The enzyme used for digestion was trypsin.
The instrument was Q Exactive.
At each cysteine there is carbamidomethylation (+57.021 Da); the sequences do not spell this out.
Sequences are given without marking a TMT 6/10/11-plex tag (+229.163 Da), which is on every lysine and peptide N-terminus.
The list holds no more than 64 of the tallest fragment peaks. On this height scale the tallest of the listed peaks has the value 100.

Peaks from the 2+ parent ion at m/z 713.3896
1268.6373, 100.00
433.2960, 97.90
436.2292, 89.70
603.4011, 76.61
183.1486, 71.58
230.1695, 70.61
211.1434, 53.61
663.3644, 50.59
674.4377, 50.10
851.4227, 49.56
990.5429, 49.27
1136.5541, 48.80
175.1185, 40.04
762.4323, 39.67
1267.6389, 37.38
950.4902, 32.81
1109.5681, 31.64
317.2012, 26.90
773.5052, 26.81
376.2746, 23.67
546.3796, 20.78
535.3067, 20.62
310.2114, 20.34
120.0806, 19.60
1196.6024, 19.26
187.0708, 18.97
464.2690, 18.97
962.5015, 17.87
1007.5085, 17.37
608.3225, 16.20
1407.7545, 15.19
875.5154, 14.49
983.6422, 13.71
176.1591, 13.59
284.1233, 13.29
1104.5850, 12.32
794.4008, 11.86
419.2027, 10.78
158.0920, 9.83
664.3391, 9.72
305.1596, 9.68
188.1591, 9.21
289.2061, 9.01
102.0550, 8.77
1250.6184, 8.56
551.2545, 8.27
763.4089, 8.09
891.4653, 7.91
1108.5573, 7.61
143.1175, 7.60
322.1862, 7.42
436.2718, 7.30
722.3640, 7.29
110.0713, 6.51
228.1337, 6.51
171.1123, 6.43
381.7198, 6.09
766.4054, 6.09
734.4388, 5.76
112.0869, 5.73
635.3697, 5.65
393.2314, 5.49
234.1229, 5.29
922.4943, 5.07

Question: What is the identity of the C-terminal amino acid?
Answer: Arginine, R.

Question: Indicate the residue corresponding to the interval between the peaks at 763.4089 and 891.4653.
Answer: Difference 128.0564, in line with glutamine (Q) (residue mass 128.0586).

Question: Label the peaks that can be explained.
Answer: 175.1185 [y1 +R], 322.1862 [y2 +F], 436.2292 [y3 +N], 551.2545 [y4 +D], 664.3391 [y5 +L], 763.4089 [y6 +V], 891.4653 [y7 +Q], 962.5015 [y8 +A], 1109.5681 [y9 +F], 317.2012 [b1 +S], 464.2690 [b2 +F], 535.3067 [b3 +A], 663.3644 [b4 +Q], 762.4323 [b5 +V], 875.5154 [b6 +L], 990.5429 [b7 +D], 1104.5850 [b8 +N], 158.0920 [y1-NH3], 305.1596 [y2-NH3], 419.2027 [y3-NH3], 289.2061 [a1], 436.2718 [a2], 635.3697 [a4], 734.4388 [a5], 112.0869 [immonium R-NH3], 120.0806 [immonium F], 230.1695 [intact tag]

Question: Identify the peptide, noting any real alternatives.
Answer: SFAQVLDNFR (prob. 99%)

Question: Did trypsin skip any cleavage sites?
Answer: No site was missed.